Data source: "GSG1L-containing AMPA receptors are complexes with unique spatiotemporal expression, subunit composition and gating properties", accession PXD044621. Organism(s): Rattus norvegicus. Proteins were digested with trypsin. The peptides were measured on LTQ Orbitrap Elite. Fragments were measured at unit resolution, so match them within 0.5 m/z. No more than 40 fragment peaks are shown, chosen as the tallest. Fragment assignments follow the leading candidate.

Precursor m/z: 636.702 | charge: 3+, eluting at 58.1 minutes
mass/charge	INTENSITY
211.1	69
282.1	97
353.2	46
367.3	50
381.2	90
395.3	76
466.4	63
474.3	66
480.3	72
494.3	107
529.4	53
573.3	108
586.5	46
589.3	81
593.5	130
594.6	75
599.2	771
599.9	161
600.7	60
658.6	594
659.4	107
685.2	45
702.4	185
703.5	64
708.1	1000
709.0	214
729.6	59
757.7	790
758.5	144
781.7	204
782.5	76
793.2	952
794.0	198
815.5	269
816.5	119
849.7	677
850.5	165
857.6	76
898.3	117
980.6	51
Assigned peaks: y4 at 474.3; y5 +V at 573.3; y6 +E at 702.4; y7 +I at 815.5; y9++ +T[Formyl]I at 529.4; y9+++ at 353.2; y10++ +N at 586.5; y12++ +GS at 658.6; y13++ +V at 708.1; y14++ +V at 757.7; y15++ +A at 793.2; y16++ +L at 849.7; y17++ +P at 898.3; y17+++ at 599.2; b2 +LP at 211.1; b4 +LA at 395.3; b5 +V at 494.3; b6 +V at 593.5; b10 at 980.6; a4 at 367.3; y6 isotope at 703.5; y7 isotope at 816.5
Proposed peptide: LPLAVVGSNT[Formyl]IIEVNGKR (70%) / LPLAVVGS[Formyl]NTIIEVNGKR (20%)
The peaks do not settle the modification site.